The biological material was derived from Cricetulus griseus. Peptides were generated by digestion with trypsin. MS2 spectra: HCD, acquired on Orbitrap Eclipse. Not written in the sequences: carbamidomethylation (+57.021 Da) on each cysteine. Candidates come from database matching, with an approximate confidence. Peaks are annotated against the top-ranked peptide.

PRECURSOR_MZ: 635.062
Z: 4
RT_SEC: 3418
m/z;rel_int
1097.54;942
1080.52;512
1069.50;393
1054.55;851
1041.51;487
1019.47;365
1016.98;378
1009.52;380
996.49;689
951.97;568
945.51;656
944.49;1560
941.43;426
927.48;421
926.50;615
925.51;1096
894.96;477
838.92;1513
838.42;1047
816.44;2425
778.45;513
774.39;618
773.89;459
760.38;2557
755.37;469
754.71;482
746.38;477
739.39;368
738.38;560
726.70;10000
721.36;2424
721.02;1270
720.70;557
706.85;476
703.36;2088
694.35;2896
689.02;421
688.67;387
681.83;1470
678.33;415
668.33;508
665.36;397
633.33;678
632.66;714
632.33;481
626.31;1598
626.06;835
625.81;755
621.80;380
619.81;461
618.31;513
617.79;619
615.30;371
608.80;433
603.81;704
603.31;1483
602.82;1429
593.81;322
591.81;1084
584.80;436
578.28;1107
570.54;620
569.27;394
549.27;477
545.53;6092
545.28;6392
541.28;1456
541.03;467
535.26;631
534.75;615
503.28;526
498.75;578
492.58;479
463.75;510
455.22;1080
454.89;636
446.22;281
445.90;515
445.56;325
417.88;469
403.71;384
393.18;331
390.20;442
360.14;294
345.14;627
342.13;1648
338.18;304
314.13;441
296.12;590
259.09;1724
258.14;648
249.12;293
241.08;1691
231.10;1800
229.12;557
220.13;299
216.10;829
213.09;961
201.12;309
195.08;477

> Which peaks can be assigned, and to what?
y3 +NEK (390.20) | y4 +L (503.28) | y5 +E (632.33) | y6 +A (703.36) | y7 +L (816.44) | y8 +Q (944.49) | y9^2+ +H (541.28) | y10^2+ +T (591.81) | y12^2+ +TE (706.85) | y16^3+ (632.66) | y18^3+ +GQ (694.35) | y19^3+ +P (726.70) | y19^4+ (545.28) | y20^3+ +T (760.38) | y20^4+ (570.54) | b2 +EE (259.09) | b3 +T (360.14) | y2-H2O (258.14) | y5-NH3 (615.30) | y8-H2O (926.50) | y8-NH3 (927.48) | y8-H2O^2+ (463.75) | b2-H2O (241.08) | b3-H2O (342.13) | a2 (231.10) | y19^4+ M+1 (545.53)

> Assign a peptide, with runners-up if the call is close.
1. EETPGQRPMVTETHQLAELNEK (almost certain)
Probably mixed in: TNEFLENFKK (2+, m/z 635.32): b2 (216.10) | b3 (345.14) | y5 (665.36) | y6 (778.45) | y7 (925.51) | y8 (1054.55)